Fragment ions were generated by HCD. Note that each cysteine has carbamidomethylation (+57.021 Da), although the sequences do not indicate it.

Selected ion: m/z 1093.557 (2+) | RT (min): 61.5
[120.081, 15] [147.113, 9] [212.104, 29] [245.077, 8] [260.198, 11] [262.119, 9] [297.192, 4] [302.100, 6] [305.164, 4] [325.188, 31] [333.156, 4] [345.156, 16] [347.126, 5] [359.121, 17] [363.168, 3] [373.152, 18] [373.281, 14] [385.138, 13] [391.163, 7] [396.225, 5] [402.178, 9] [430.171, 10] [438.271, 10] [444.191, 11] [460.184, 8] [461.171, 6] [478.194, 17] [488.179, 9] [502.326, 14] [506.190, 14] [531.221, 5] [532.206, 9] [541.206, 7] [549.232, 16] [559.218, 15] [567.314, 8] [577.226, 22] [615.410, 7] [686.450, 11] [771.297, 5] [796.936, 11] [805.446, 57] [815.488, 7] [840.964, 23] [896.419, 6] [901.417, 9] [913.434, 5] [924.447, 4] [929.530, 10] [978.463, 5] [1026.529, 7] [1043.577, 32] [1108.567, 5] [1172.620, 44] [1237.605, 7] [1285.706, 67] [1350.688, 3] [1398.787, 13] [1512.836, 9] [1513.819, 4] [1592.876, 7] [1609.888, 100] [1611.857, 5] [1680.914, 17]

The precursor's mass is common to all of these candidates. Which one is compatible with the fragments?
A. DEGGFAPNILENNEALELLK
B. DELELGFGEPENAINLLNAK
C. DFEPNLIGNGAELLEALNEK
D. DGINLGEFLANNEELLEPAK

Best fit: A
b and y ions matched to peaks: 23 for A, 2 for B, 2 for C and 1 for D.

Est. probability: 0.99
Peak annotations: 147.113 y1 | 260.198 y2 | 373.281 y3 | 502.326 y4 | 615.410 y5 | 686.450 y6 | 815.488 y7 | 929.530 y8 | 1043.577 y9 | 1172.620 y10 | 1285.706 y11 | 1398.787 y12 | 1512.836 y13 | 1609.888 y14 | 805.446 y14++ | 1680.914 y15 | 840.964 y15++ | 245.077 b2 | 302.100 b3 | 359.121 b4 | 506.190 b5 | 577.226 b6 | 901.417 b9 | 796.936 y14-NH3++ | 488.179 b5-H2O | 559.218 b6-H2O | 771.297 b8-NH3 | 478.194 a5 | 549.232 a6 | 212.104 int(PN) | 262.119 int(GGF) | 325.188 int(PNI) | 333.156 int(GGFA) | 391.163 int(EGGF) | 396.225 int(APNI) | 438.271 int(PNIL) | 567.314 int(PNILE) | 120.081 immonium F